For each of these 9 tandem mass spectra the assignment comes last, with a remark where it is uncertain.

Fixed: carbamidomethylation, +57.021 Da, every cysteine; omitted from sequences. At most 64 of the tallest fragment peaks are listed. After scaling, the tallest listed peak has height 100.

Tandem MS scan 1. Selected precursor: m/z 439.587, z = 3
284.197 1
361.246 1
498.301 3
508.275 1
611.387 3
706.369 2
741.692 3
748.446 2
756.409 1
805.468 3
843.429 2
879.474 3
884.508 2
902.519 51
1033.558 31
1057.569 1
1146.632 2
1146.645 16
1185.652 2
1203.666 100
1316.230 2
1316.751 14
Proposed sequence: IGIMPGHIHK(+86.04)K
Posterior probability: 90%
From protein: Succinate--CoA ligase [ADP/GDP-forming] subunit alpha, mitochondrial (Suclg1, Q9WUM5) | Location: 183-193
Assignments: 361.246 -> y2, 498.301 -> y3, 611.387 -> y4, 748.446 -> y5, 805.468 -> y6, 902.519 -> y7, 1033.558 -> y8, 1146.645 -> y9, 1203.666 -> y10, 284.197 -> b3, 706.369 -> b7, 1316.751 -> prec, 756.409 -> internal-PGHIHK(+86.04)

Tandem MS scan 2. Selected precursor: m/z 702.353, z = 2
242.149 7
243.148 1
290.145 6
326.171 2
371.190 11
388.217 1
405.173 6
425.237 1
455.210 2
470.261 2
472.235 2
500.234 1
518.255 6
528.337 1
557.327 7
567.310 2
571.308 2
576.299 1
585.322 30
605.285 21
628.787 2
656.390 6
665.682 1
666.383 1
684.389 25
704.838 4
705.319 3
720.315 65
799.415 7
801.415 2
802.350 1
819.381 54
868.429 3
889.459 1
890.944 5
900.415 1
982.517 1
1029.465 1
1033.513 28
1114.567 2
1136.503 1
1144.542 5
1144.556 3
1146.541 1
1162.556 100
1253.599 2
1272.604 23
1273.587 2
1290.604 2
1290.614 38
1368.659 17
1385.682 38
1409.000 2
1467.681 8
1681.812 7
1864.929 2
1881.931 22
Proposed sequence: IQEK(+86.04)VDSIDDR
Posterior probability: 90%
From protein: Spectrin beta chain, non-erythrocytic 1 (Sptbn1, Q62261) | Location: 1246-1256
Assignments: 290.145 -> y2, 405.173 -> y3, 518.255 -> y4, 605.285 -> y5, 720.315 -> y6, 819.381 -> y7, 1033.513 -> y8, 1162.556 -> y9, 1290.614 -> y10, 242.149 -> b2, 371.190 -> b3, 585.322 -> b4, 684.389 -> b5, 799.415 -> b6, 1114.567 -> b9, 802.350 -> y7-NH3, 1144.542 -> y9-H2O, 1272.604 -> y10-H2O, 1273.587 -> y10-NH3, 567.310 -> b4-H2O, 666.383 -> b5-H2O, 868.429 -> b7-H2O, 557.327 -> a4, 472.235 -> internal-QEK(+86.04), 571.308 -> internal-QEK(+86.04)V

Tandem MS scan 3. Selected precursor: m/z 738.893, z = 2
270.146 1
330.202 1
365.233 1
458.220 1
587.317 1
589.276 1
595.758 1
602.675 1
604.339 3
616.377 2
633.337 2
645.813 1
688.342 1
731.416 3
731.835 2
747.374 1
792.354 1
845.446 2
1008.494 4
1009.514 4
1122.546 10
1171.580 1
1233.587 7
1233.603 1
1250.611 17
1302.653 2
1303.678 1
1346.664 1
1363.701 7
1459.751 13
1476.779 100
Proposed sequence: ILQNYDNK(+86.04)QVR
Posterior probability: 90%
From protein: E3 SUMO-protein ligase RanBP2 (Ranbp2, Q9ERU9) | Location: 2196-2206
Assignments: 616.377 -> y4, 845.446 -> y6, 1008.494 -> y7, 1122.546 -> y8, 1250.611 -> y9, 1363.701 -> y10, 747.374 -> b6, 1302.653 -> b10, 1233.587 -> y9-NH3, 1346.664 -> y10-NH3, 1476.779 -> prec

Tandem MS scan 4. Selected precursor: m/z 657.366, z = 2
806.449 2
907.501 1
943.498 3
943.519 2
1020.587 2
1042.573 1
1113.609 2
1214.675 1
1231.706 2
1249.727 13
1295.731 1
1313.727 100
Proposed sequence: VTAVHK(+86.04)ANIM(+15.99)K
Posterior probability: 35%
Other candidates: other [65%]
Assignments: 806.449 -> y6, 943.498 -> y7, 1042.573 -> y8, 1113.609 -> y9, 907.501 -> b8, 1020.587 -> b9, 1313.727 -> prec

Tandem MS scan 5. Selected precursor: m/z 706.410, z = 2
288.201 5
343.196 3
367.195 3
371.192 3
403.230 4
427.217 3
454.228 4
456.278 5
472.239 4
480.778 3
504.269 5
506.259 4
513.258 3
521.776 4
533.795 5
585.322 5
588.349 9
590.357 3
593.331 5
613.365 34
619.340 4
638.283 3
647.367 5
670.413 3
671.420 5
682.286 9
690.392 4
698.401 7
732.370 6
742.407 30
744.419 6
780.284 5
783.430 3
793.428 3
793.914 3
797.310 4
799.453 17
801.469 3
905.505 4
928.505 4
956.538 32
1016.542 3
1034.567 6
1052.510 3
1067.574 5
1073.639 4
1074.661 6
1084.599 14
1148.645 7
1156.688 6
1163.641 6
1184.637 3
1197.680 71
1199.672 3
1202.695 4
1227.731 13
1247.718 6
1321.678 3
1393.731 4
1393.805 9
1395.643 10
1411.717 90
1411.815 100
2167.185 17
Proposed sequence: TIIQK(+86.04)EPIDLR
Posterior probability: 90%
Assignments: 288.201 -> y2, 403.230 -> y3, 613.365 -> y5, 742.407 -> y6, 956.538 -> y7, 1084.599 -> y8, 1197.680 -> y9, 456.278 -> b4, 670.413 -> b5, 799.453 -> b6, 1067.574 -> y8-NH3, 533.795 -> y8-H2O^2, 647.367 -> y10-NH3^2, 1411.815 -> prec, 454.228 -> internal-QK(+86.04)E-H2O, 472.239 -> internal-QK(+86.04)E, 585.322 -> internal-IQK(+86.04)E

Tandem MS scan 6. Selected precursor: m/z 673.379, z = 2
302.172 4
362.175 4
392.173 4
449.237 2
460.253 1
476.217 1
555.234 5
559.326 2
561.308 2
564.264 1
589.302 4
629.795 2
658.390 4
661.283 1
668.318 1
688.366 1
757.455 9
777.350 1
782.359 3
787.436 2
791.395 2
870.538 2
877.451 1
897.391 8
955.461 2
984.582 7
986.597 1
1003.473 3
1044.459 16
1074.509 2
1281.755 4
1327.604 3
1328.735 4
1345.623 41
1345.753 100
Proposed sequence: M(+15.99)K(+86.04)NIVVVEGVR
Posterior probability: 90%
From protein: Trifunctional enzyme subunit beta, mitochondrial (Hadhb, Q99JY0) | Location: 52-62
Assignments: 460.253 -> y4, 559.326 -> y5, 658.390 -> y6, 757.455 -> y7, 870.538 -> y8, 984.582 -> y9, 362.175 -> b2, 476.217 -> b3, 589.302 -> b4, 688.366 -> b5, 787.436 -> b6, 561.308 -> a4, 1345.753 -> prec

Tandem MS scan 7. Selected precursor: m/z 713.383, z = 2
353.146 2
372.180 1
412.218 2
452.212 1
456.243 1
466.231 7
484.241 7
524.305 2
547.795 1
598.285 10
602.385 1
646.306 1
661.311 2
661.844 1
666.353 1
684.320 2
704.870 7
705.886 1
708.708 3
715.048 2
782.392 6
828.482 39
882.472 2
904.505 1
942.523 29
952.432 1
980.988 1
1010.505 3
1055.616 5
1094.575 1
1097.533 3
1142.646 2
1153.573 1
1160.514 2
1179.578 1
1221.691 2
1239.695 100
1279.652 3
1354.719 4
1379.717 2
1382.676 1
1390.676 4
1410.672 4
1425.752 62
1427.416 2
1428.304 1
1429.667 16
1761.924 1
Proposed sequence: ADPSLNPEQLK(+86.04)K
Posterior probability: 85%
Other candidates: other [15%]
From protein: Protein kinase C and casein kinase substrate in neurons protein 2 (Pacsin2, Q9WVE8) | Location: 178-189
Assignments: 602.385 -> y4, 828.482 -> y6, 942.523 -> y7, 1055.616 -> y8, 1142.646 -> y9, 1239.695 -> y10, 1354.719 -> y11, 484.241 -> b5, 598.285 -> b6, 952.432 -> b9, 1279.652 -> b11, 1221.691 -> y10-H2O, 353.146 -> b4-H2O, 466.231 -> b5-H2O, 456.243 -> a5, 704.870 -> prec-NH3^2, 1425.752 -> prec, 412.218 -> internal-PSLN

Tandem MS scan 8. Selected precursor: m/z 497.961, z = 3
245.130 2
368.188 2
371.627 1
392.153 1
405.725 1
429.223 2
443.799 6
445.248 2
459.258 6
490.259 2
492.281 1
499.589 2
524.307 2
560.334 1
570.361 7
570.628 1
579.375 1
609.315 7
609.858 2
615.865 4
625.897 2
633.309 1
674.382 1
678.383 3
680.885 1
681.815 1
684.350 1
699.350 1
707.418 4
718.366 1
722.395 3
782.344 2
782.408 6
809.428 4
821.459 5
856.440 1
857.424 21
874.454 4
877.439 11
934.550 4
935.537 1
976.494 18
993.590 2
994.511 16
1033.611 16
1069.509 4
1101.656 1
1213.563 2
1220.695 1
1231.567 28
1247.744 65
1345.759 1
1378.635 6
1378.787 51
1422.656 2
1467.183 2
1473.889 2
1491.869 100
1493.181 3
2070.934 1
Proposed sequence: IMK(+86.04)VLNHPNIVK
Posterior probability: 90%
From protein: Serine/threonine-protein kinase MARK2 (Mark2, Q05512) | Location: 103-114
Assignments: 570.361 -> y5, 707.418 -> y6, 821.459 -> y7, 934.550 -> y8, 1033.611 -> y9, 1247.744 -> y10, 1378.787 -> y11, 245.130 -> b2, 459.258 -> b3, 1345.759 -> b11, 615.865 -> y10-NH3^2, 492.281 -> prec-NH3^3, 1491.869 -> prec, 445.248 -> internal-MK(+86.04)V

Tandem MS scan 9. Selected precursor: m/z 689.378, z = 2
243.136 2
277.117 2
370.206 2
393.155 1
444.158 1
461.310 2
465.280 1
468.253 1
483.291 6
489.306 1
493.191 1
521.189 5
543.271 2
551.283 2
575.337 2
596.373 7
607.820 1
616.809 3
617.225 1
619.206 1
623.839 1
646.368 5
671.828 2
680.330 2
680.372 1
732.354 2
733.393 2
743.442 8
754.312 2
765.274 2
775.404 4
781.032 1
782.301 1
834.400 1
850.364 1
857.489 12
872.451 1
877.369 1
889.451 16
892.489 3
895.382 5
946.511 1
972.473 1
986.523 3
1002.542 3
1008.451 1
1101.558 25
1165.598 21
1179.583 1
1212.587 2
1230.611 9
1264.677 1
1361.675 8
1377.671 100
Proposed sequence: LVYLNEAWK(+86.04)R
Posterior probability: 90%
From protein: Vitamin K epoxide reductase complex subunit 1-like protein 1 (Vkorc1l1, Q6TEK5) | Location: 160-169
Assignments: 575.337 -> y3, 646.368 -> y4, 775.404 -> y5, 889.451 -> y6, 1002.542 -> y7, 1165.598 -> y8, 1264.677 -> y9, 489.306 -> b4, 623.839 -> y9-H2O^2, 972.473 -> b8-NH3, 461.310 -> a4, 680.372 -> prec-H2O^2

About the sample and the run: The sample is from Mus musculus. enzyme=trypsin. Mass spectrometer used: timsTOF Pro. Note that fragments of known charge are reported as if singly charged.